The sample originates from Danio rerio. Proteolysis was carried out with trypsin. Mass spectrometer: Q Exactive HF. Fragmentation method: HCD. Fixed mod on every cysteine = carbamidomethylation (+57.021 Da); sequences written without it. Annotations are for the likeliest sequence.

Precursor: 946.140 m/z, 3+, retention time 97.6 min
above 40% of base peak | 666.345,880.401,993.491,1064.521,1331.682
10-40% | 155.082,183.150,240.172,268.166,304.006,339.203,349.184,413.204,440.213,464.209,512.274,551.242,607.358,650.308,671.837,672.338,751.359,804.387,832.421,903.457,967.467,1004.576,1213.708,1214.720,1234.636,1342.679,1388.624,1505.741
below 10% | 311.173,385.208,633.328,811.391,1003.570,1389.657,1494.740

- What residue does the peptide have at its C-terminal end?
  That is arginine (R).

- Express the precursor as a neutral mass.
  2835.398 Da, calculated as (m/z − 1.00728) × 3.

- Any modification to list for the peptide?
  No, there is none to report.

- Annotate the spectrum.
  155.082 PG internal
268.166 APV internal
311.173 PVN internal
339.203 PGIA internal
349.184 y3+
440.213 PVNE internal
464.209 y4+
551.242 y5+
633.328 b6+
650.308 y6+
666.345 y13++
751.359 y7+
832.421 b8+
880.401 y8+
903.457 b9+
993.491 y9+
1064.521 y10+
1234.636 y12+
1331.682 y13+
1342.679 b13+
1494.740 y14+
1505.741 b14+

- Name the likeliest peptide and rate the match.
  VSGELFAQAPVNEYPGIALETVSDSSR [99%]